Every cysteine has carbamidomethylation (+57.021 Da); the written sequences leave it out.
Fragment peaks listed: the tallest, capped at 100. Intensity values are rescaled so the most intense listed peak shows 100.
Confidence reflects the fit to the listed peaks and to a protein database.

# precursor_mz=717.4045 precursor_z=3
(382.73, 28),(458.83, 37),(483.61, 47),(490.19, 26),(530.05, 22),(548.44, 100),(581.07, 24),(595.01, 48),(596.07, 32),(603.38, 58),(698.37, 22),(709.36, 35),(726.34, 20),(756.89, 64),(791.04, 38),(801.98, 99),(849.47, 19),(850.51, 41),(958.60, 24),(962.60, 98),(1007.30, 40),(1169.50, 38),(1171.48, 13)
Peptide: LLLQVAGHKDILEGDPYLR
Confidence: probable
Mods: none
Chemical formula: C98H160N26O28
Theoretical neutral mass: 2149.1895 Da
Intensity explained: 48%
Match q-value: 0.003
Observed mass: 2149.192 Da
Stretches of unproven order: L1-A6, G7-I11, E13-D15, Y17-R19
Assigned peaks:
  548.44 y4+
  595.01 b11++
  756.89 y13++
  801.98 b15++
  849.47 y7+
  850.51 b16++
  962.60 y8+

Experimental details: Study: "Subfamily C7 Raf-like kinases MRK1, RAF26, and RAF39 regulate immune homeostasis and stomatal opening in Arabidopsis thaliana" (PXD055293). Organism(s): Arabidopsis thaliana. The sample: extract: anti-GFP immunoprecipitation. Digest: trypsin. Which instrument? Orbitrap Fusion. Fragments were measured at unit resolution, so match them within 0.5 m/z.